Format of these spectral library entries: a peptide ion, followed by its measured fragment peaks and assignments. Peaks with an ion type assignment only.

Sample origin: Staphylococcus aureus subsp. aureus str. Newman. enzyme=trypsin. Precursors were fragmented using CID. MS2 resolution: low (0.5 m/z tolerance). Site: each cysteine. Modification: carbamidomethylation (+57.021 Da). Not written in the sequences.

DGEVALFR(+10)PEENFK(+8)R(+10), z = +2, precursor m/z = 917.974
[472.3, 216] <b5>; [582.4, 427] <y4>; [711.5, 707] <y5>; [718.1, 210] <y11++>; [767.4, 1400] <y12++>; [860.6, 9999] <y14++>;
[898.7, 398] <b8>; [909.2, 703] <precursor-H2O++>; [937.6, 948] <y7>; [938.6, 194] <y7 isotope>; [1085.6, 203] <y8-H2O>; [1124.7, 547] <b10>;
[1125.7, 160] <b10 isotope>; [1232.8, 321] <y9-H2O>; [1253.8, 424] <b11>; [1254.7, 208] <b11 isotope>; [1346.0, 269] <y10-H2O>; [1651.0, 1265] <b14>;
[1651.9, 498] <b14 isotope>
Reliability: 99%

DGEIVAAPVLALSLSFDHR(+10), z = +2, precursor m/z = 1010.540
[302.0, 272] <b3>; [322.2, 495] <y2>; [415.2, 329] <b4>; [557.3, 745] <a6>; [585.4, 421] <b6>; [638.3, 506] <b7-H2O>;
[656.4, 1163] <b7>; [671.4, 592] <y5>; [672.3, 274] <y5 isotope>; [682.9, 269] <y12++>; [784.5, 633] <y6>; [803.7, 925] <y15++>;
[860.1, 484] <y16++>; [871.5, 1384] <y7>; [872.5, 543] <y7 isotope>; [924.7, 257] <y17++>; [953.4, 1932] <y18++>; [984.6, 1438] <y8>;
[985.6, 906] <y8 isotope>; [1036.5, 1213] <b11>; [1037.4, 431] <b11 isotope>; [1055.6, 1124] <y9>; [1056.7, 602] <y9 isotope>; [1168.8, 1081] <y10>;
[1169.7, 402] <y10 isotope>; [1267.8, 268] <y11>; [1364.8, 9999] <y12>; [1365.8, 6581] <y12 isotope>; [1418.0, 293] <y13-H2O>; [1435.8, 2087] <y13>;
[1506.9, 1778] <y14>; [1508.0, 1360] <y14 isotope>; [1606.0, 475] <y15>; [1607.0, 291] <y15 isotope>
Reliability: 99%

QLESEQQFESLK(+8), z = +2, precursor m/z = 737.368
[354.3, 266] <b3-NH3>; [355.3, 513] <y3>; [371.2, 254] <b3>; [484.3, 533] <y4>; [552.4, 715] <y9++>; [569.4, 281] <b5-H2O>;
[617.0, 212] <y10++>; [631.4, 1106] <y5>; [728.4, 9999] <precursor-H2O++>; [759.5, 823] <y6>; [826.4, 339] <b7-NH3>; [887.6, 1450] <y7>;
[973.6, 413] <b8-NH3>; [1016.6, 657] <y8>; [1103.7, 1069] <y9>; [1232.8, 909] <y10>; [1233.8, 101] <y10 isotope>; [1319.7, 131] <b11>
Reliability: 99%